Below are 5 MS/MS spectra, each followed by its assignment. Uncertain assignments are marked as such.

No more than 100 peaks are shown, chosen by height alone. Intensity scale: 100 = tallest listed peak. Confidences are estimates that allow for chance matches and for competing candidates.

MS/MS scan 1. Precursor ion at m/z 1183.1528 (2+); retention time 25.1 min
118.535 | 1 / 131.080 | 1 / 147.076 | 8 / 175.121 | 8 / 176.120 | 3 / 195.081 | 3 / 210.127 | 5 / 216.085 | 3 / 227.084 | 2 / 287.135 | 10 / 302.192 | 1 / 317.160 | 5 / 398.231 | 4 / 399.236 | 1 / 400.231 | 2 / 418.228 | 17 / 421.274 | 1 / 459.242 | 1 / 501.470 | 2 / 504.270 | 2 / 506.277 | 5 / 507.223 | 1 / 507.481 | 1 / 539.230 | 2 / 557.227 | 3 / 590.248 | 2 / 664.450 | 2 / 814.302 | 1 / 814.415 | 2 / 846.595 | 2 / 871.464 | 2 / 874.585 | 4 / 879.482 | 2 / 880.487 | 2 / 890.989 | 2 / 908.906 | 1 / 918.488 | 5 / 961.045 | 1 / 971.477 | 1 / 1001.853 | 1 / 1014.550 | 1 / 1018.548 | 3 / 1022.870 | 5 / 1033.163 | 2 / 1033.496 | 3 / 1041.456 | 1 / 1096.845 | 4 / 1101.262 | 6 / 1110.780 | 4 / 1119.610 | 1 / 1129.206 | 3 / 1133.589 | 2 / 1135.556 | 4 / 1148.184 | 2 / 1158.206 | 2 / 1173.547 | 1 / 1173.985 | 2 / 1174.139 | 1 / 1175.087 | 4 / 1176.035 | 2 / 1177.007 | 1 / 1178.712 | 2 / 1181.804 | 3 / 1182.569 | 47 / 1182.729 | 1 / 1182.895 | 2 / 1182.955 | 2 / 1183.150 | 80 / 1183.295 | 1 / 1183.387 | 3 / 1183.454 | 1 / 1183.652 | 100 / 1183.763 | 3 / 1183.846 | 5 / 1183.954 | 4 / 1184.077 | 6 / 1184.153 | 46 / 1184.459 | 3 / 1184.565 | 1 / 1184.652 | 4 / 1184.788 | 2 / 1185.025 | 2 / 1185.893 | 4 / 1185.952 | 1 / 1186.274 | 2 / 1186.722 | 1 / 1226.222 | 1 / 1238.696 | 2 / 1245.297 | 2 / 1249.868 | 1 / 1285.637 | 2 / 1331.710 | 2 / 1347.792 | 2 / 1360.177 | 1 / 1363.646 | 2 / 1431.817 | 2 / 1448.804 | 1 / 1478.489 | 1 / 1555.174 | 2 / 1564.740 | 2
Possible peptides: {"AIRLPLPLPSSSDTPTSTLPSSK": "high"}
Error: +0.4 ppm
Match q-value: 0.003
Interpreted peaks: y4 418.23; y10 1018.55; b6 664.45; b8 874.59; b14 1448.80; b20-NH3++ 1014.55; a8 846.60; parent-H2O++ 1174.14; parent++ 1183.15

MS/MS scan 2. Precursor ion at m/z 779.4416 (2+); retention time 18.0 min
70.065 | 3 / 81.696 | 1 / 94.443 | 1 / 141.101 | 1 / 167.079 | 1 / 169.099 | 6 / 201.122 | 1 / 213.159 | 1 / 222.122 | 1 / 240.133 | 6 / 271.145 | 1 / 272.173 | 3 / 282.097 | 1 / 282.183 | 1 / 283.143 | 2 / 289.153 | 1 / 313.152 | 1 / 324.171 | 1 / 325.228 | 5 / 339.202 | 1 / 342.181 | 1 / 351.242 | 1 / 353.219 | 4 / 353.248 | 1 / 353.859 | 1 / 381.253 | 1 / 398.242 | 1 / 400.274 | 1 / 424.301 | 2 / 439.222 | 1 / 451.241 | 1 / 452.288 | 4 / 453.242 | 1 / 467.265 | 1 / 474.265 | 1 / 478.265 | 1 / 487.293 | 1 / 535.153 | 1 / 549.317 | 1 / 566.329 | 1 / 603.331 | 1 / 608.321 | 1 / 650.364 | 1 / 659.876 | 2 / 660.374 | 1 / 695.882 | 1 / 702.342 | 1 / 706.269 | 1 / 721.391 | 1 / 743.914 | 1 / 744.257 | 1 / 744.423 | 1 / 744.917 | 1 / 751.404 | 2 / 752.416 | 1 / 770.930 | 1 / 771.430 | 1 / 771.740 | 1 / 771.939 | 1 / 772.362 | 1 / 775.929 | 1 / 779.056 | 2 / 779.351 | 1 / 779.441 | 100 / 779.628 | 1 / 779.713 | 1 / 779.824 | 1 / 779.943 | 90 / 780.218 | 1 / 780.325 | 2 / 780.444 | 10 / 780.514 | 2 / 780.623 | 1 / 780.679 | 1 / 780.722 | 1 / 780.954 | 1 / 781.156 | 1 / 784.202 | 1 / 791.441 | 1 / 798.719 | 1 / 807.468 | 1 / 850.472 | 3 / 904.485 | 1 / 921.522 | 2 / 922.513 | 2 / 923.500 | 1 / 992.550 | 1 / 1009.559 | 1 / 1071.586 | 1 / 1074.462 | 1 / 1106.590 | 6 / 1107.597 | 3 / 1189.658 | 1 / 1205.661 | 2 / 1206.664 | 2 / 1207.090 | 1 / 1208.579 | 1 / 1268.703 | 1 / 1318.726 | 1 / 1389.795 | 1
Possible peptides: {"GPQLLSAAVAYSKPR": "low"}
Interpreted peaks: y2 272.17; y3 400.27; y4 487.29; y5 650.36; y6 721.39; b3 283.14; b11 1071.59; b13-H2O 1268.70; parent-NH3++ 770.93; parent++ 779.44; immonium P 70.07; parent-NH3++ M+1 771.43; parent-NH3++ M+2 771.94

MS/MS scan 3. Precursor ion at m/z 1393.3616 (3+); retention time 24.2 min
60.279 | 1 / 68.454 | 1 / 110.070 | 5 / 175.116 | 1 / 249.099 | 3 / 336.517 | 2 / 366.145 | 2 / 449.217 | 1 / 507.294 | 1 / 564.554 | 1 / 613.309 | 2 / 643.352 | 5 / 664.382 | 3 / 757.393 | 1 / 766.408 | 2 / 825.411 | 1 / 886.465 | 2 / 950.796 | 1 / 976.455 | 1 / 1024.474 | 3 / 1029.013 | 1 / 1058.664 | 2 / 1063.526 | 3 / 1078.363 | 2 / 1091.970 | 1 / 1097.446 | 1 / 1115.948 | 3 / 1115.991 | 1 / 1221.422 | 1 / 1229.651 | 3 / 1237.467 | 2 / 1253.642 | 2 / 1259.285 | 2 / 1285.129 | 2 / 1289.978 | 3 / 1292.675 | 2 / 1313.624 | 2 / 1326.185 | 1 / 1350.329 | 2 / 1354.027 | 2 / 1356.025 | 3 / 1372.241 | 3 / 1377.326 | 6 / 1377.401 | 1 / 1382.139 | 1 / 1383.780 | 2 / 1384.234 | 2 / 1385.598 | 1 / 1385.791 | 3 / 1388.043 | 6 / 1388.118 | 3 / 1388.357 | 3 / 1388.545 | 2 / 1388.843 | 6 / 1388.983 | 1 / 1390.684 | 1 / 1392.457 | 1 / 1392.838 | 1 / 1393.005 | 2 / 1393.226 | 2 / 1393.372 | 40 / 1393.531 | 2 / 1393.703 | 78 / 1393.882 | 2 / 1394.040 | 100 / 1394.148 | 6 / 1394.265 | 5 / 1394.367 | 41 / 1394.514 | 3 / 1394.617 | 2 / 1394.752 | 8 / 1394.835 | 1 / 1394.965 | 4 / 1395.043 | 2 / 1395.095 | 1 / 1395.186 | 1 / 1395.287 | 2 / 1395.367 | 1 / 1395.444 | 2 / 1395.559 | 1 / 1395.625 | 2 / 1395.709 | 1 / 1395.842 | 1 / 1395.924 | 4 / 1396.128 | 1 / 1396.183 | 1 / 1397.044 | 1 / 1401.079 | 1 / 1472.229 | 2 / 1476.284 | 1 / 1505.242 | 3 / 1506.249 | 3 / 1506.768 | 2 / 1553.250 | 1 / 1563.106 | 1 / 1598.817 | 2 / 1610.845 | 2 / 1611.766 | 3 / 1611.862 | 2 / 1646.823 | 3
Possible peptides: {"IKYTHNEAVITQAEVEEVHQFTPFHEITGGNAIVEAR": "high"}
Error: -5.7 ppm
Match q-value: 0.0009
Interpreted peaks: y1 175.12; y9 886.47; y12 1229.65; y15 1610.85; y25++ 1390.68; y27++ 1505.24; b5 643.35; b6 757.39; b14 1598.82; b28++ 1646.82; y28-NH3++ 1553.25; b11-NH3 1253.64; parent+++ 1393.37; immonium H 110.07; parent+++ M+1 1393.70; parent+++ M+2 1394.04; parent+++ M+3 1394.37; y15 M+1 1611.86

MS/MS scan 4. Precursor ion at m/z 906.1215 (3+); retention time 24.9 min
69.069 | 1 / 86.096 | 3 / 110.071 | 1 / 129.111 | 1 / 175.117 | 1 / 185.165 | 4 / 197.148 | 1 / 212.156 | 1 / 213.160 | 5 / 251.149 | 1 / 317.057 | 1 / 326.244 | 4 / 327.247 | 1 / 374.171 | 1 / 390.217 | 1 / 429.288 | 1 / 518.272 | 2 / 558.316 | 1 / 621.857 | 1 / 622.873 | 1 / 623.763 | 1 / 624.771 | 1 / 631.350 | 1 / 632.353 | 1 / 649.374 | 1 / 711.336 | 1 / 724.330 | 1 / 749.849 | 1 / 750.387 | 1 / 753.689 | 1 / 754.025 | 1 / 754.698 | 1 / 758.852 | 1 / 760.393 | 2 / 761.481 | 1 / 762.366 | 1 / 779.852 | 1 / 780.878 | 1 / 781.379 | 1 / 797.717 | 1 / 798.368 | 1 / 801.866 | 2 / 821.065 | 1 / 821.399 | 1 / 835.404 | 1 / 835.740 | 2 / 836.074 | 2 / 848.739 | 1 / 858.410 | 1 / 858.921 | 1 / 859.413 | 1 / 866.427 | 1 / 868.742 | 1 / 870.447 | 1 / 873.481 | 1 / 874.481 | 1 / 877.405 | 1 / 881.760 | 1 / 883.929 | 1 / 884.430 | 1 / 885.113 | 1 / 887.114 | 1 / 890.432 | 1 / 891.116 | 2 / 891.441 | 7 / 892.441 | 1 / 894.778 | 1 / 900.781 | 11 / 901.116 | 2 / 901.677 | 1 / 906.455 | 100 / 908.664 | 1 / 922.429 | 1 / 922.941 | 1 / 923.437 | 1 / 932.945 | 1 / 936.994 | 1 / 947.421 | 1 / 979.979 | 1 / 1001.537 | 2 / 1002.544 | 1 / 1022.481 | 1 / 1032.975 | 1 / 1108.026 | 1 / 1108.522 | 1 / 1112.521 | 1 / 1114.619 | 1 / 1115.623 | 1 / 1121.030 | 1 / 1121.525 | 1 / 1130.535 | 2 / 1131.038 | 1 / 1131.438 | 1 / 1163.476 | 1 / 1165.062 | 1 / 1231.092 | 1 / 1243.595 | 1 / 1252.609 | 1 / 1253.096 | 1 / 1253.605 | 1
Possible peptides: {"MARFVLHNC[Carbamidomethyl]DWGALATLSAQEGLR": "low"}
Interpreted peaks: y1 175.12; y7 760.39; y8 873.48; b13++ 779.85; b16++ 922.43; b18++ 1022.48; y17-NH3++ 922.94; b9-NH3 1112.52; immonium L/I 86.10; immonium H 110.07; y8 M+1 874.48; y17-NH3++ M+1 923.44

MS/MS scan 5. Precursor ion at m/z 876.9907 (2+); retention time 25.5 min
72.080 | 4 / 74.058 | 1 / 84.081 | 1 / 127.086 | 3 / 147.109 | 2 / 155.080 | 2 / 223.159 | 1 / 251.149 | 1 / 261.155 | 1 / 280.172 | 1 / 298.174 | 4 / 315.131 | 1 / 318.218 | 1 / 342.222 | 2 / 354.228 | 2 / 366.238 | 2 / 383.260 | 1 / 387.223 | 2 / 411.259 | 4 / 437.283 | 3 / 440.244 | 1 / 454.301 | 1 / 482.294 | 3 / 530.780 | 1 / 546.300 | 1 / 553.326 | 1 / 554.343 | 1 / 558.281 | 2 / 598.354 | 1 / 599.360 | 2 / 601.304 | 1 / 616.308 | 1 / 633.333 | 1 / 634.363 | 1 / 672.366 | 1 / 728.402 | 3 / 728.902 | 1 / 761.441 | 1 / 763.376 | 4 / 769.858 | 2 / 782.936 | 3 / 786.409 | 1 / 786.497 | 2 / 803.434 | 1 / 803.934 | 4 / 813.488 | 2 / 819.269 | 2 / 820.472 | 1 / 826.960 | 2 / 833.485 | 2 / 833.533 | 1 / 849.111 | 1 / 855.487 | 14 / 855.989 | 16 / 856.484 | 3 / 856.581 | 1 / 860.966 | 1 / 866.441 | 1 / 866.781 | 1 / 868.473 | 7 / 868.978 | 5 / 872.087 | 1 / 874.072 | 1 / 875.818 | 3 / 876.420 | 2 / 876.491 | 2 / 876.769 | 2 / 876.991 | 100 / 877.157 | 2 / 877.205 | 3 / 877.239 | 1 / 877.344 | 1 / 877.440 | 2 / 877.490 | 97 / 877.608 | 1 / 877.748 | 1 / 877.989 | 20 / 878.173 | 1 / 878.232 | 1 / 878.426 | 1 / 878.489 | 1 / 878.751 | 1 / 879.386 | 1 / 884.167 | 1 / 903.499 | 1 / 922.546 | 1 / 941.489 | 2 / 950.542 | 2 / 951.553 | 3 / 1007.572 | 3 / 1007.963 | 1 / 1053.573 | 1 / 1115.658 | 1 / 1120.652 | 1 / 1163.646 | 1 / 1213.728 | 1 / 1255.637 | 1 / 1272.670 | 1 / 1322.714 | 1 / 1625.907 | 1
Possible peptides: {"MLWRILHGNTLSRR": "high"}
Error: -3.5 ppm
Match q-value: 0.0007
Interpreted peaks: y7 803.43; y9 1053.57; b6 813.49; b7 950.54; b8 1007.57; y6-H2O 728.40; y7-NH3 786.41; a7 922.55; parent-NH3++ 868.47; parent++ 876.99; parent-NH3++ M+1 868.98

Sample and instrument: Digest: trypsin. Fragmented using CID.